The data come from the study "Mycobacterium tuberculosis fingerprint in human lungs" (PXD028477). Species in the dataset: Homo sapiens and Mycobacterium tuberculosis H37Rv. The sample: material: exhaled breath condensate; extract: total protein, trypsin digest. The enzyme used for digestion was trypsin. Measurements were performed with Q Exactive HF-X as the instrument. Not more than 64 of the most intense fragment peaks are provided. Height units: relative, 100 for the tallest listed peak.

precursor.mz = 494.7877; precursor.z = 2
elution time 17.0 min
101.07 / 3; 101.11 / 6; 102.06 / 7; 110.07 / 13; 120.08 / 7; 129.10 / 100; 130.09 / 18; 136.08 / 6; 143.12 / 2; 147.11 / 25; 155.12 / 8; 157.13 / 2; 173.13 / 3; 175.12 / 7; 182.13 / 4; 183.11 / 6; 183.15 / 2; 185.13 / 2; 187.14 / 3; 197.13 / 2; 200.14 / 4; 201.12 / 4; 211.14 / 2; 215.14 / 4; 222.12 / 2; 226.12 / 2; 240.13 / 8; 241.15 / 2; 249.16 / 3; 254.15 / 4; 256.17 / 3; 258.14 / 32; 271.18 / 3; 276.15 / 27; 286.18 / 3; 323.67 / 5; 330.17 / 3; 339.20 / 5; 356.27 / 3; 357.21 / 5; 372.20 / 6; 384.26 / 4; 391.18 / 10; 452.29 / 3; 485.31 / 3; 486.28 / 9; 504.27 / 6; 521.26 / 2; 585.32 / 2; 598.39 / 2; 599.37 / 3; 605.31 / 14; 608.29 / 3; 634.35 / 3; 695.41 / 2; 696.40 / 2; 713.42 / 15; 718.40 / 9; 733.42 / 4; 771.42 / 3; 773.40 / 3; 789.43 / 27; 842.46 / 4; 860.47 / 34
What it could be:
  KAALTIDEK | confident
Mods: none
Calculated mass: 987.5601 Da
Error: +0.8 ppm
Intensity explained: 79%
Bond coverage: 8 of 8
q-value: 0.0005
Organism: Bos taurus
Specificity: one end was not made by the enzyme
Order not shown by the fragments: none
Matched peaks: 129.10 y1-H2O | 860.47 y8 | 258.14 y2-H2O | 789.43 y7 | 276.15 y2 | 147.11 y1 | 130.09 y1-NH3 | 713.42 b7 | 605.31 y5 | 391.18 y3 | 486.28 p-NH3++ | 718.40 y6 | 102.06 imm. E | 183.11 b2-NH3 | 504.27 y4 | 101.11 a1 | 357.21 b7++ | 200.14 b2 | 842.46 b8 | 384.26 b4 | 254.15 b3-NH3 | 215.14 internal LT | 182.13 b2-H2O | 330.17 internal TID | 286.18 internal ALT | 771.42 y7-H2O | 256.17 internal AAL | 356.27 a4 | 271.18 b3 | 485.31 b5 | 187.14 internal LT-CO | 696.40 b7-NH3 | 695.41 b7-H2O | 185.13 internal AL | 197.13 internal LT-H2O | 157.13 internal AL-CO | 598.39 b6